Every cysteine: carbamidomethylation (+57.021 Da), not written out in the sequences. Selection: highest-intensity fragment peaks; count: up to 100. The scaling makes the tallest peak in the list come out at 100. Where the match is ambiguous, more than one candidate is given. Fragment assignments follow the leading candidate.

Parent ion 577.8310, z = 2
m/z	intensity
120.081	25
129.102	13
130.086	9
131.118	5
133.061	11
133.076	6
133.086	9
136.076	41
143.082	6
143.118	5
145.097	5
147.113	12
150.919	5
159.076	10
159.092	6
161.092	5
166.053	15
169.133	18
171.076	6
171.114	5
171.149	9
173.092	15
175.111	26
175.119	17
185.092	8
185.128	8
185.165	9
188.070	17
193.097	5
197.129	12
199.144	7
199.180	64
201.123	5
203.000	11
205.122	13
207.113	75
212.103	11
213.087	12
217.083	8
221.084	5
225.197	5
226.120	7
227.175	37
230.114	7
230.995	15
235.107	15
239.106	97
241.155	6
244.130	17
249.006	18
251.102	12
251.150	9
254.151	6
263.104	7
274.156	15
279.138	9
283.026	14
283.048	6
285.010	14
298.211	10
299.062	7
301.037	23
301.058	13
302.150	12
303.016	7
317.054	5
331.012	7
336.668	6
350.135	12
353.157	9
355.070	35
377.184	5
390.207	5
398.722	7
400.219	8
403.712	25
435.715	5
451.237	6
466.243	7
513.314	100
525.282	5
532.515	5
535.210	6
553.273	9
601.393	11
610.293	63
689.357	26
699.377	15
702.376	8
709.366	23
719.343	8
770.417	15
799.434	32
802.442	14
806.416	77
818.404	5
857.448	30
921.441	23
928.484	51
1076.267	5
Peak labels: y1 at 175.12 | y4 at 513.31 | y6 at 699.38 | y7 at 770.42 | y8 at 857.45 | y9 at 928.48 | b2 at 227.18 | b3 at 298.21 | a2 at 199.18 | int. ASA-18 at 212.10 | int. ASA at 230.11
Best hit: LLASAADPQIR - high, 99%
Modified residues: none | Calculated monoisotopic mass: 1153.6455 Da | Matched intensity: 22% | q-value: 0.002 | Peptide ends: one end was not made by the enzyme | Residues whose order the peaks leave open: A6-D7, P8-I10

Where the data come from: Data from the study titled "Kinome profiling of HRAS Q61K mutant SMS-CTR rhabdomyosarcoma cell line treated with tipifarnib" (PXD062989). The material is from Homo sapiens. The sample: strain: SMS-CTR; material: rhabdomyosarcoma cell line; genotype: HRAS Q61K mutant; extract: multiplexed kinase inhibitor bead enrichment. Enzyme used for proteolysis: trypsin. MS2 spectra: HCD, acquired on Q Exactive HF.